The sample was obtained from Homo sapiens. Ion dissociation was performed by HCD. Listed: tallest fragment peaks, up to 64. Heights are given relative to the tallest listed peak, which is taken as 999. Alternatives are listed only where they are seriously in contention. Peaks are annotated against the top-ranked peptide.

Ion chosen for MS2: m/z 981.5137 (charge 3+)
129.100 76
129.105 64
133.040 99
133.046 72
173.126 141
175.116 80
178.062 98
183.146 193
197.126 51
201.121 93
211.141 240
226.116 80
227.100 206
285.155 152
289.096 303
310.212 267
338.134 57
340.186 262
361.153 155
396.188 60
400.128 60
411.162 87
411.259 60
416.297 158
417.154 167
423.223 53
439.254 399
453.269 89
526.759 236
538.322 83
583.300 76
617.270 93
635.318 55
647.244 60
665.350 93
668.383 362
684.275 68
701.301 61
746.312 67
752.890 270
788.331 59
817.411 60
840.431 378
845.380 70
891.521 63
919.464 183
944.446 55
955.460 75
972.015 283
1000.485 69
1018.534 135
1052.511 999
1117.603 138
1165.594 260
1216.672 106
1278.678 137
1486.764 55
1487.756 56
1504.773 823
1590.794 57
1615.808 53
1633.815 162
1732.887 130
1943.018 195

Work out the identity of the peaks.
173.13 (a2) | 175.12 (y1) | 201.12 (b2) | 227.10 (int EP) | 285.16 (int NGI) | 289.10 (int C[+57.0215]Q) | 310.21 (int IVP) | 340.19 (int PEI) | 361.15 (b3) | 416.30 (y3) | 417.15 (int C[+57.0215]QQ) | 439.25 (int PIVE) | 453.27 (int PEIL) | 526.76 (y9²⁺) | 583.30 (y10²⁺) | 617.27 (b5) | 665.35 (int PIVEPE) | 668.38 (y5) | 752.89 (y13²⁺) | 788.33 (b7) | 817.41 (y14²⁺) | 840.43 (y7) | 955.46 (y8) | 972.02 (y17²⁺) | 1000.49 (b9) | 1052.51 (y9) | 1165.59 (y10) | 1278.68 (y11) | 1486.76 (y13-H2O) | 1487.76 (y13-NH3) | 1504.77 (y13) | 1615.81 (y14-H2O) | 1633.82 (y14) | 1732.89 (y15) | 1943.02 (y17)

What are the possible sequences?
#1 SIC[+57.0215]QQNGIVPIVEPEILPDGDHDLKR (confidence 0.99)

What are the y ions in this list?
y1, y3, y5, y7, y8, y9, y10, y11, y13, y14, y15 and y17.